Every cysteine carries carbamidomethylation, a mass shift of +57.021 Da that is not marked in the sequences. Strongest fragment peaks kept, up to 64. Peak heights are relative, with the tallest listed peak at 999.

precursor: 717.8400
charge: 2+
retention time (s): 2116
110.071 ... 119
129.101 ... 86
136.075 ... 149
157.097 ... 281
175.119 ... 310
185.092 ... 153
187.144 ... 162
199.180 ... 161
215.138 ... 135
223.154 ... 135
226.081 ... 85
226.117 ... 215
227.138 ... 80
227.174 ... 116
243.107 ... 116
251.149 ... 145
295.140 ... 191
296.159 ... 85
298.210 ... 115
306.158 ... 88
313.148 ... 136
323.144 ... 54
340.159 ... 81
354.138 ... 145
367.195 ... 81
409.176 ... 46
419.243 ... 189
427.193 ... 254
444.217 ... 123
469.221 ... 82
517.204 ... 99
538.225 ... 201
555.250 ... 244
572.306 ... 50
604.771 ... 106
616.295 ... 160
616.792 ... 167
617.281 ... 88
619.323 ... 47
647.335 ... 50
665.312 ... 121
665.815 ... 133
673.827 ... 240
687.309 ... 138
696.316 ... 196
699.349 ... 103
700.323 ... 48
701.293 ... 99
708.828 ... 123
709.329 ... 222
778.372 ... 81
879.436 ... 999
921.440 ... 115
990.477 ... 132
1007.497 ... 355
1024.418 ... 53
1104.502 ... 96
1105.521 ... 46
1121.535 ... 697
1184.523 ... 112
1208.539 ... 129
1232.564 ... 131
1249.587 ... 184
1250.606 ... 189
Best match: SPQNQYPAELMR as its M+1 isotope
Estimated confidence: 0.90
Modifications: none; Calculated monoisotopic mass: 1432.6769 Da; Explained intensity: 66%; From protein: DNA replication licensing factor MCM7 (MCM7, P33993); Residues: 121-132; Observed mass: 1433.665 Da (M+1 peak); Order not shown by the fragments: Y6-P7, A8-E9
Identified fragments:
879.436  y7
1121.535  y9
1007.497  y8
175.119  y1
157.097  a2
427.193  b4
555.250  b5
673.827  y11++
709.329  parent-NH3++ isotope
226.117  int. PQ
538.225  b5-NH3
295.140  b3-H2O
419.243  y3
1249.587  y10
616.792  y10-NH3++
616.295  y10-H2O++
185.092  b2
136.075  imm. Y
313.148  b3
665.815  y11-NH3++ isotope
990.477  y8-NH3
1232.564  y10-NH3
708.828  parent-NH3++
665.312  y11-NH3++
243.107  int. QN
699.349  y6-NH3
701.293  b6-NH3
1104.502  y9-NH3
306.158  y2
340.159  int. PQN
619.323  y5
409.176  b4-H2O

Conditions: The sample analysed here came from Homo sapiens. Proteolysis: trypsin. Spectra were acquired by HCD fragmentation.